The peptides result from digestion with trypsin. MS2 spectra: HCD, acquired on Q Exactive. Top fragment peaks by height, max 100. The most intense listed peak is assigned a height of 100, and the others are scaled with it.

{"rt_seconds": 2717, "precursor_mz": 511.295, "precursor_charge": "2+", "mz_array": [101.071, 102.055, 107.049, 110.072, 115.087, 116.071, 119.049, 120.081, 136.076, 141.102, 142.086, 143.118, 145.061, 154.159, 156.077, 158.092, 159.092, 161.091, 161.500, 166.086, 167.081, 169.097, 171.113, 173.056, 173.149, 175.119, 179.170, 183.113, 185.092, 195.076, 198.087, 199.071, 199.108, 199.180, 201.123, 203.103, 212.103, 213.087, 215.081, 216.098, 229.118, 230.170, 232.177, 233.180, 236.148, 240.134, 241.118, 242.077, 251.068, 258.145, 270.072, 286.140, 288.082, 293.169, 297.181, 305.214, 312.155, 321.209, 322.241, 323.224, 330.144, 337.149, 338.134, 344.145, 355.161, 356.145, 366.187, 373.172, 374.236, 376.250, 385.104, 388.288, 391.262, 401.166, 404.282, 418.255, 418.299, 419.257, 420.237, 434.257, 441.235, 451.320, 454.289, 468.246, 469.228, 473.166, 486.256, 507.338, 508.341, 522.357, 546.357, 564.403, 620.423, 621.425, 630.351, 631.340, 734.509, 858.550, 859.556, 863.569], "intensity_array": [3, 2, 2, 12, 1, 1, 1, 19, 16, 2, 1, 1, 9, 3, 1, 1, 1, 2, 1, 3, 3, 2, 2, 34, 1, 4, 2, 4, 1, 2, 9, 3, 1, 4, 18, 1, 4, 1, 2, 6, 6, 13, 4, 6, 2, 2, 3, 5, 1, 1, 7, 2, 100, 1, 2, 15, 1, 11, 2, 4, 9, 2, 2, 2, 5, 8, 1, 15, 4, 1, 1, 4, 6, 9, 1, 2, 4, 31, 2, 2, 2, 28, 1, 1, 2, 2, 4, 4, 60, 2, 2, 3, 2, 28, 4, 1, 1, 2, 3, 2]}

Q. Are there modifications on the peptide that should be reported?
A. Reportable modification: yes; a TMTpro tag on K7.

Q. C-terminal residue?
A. The residue is lysine (K).

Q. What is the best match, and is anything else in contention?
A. DGDILGK(tmtpro) - strong, 95%

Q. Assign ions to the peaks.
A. 143.118 (LG-CO internal), 145.061 (a(2)), 171.113 (LG internal), 173.056 (b(2)), 201.123 (DI-CO internal), 229.118 (DI internal), 270.072 (b(3)-H2O), 286.140 (GDI internal), 288.082 (b(3)), 305.214 (whole tag), 373.172 (a(4)), 401.166 (b(4)), 451.320 (y(1)), 508.341 (y(2)), 621.425 (y(3)), 734.509 (y(4))

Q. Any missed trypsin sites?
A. None were missed.

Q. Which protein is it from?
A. 10 kDa heat shock protein, mitochondrial (HSPE1, P61604), residues 93 to 99 (shared; other genes: 1).

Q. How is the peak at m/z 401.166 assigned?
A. The peak at m/z 401.166 comes from b(4), that is, the first 4 residues (DGDI), charge 1+.

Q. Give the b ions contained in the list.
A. b2, b3 and b4.